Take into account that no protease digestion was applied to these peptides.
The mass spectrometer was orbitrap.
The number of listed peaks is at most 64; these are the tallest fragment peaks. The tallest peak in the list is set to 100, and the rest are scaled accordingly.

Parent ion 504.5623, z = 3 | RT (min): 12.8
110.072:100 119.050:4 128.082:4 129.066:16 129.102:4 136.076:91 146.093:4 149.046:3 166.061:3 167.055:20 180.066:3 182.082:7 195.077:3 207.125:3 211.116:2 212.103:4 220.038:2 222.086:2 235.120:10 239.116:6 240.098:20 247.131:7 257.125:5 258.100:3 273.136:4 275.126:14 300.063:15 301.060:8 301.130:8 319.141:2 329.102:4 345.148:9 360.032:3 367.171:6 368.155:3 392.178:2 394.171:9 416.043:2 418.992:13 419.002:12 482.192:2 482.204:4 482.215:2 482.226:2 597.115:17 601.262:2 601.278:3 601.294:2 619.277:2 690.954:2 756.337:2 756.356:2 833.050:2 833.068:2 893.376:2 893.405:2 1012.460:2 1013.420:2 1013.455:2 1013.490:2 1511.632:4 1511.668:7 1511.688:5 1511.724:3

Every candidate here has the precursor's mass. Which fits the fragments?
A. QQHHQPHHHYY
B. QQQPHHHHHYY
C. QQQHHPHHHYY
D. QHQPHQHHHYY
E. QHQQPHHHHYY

B, peptide QQQPHHHHHYY.

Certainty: 99%
Ion assignments:
Imm-H 110.072
Imm-Y 136.076
y_1 182.082
int(PH-CO) 207.125
int(PH) 235.120
b_2-H2O 239.116
b_2-NH3 240.098
int(HH-CO) 247.131
b_2 257.125
int(HY-CO) 273.136
int(HH) 275.126
int(HY) 301.130
y_2 345.148
b_3-H2O 367.171
b_3-NH3 368.155
y_3 482.204
b_4 482.226
b_5-H2O 601.278
precursor++ 756.337
b_6 756.356
y_6 893.376
b_7 893.405
b_8-H2O 1012.460
b_8-NH3 1013.455
precursor 1511.668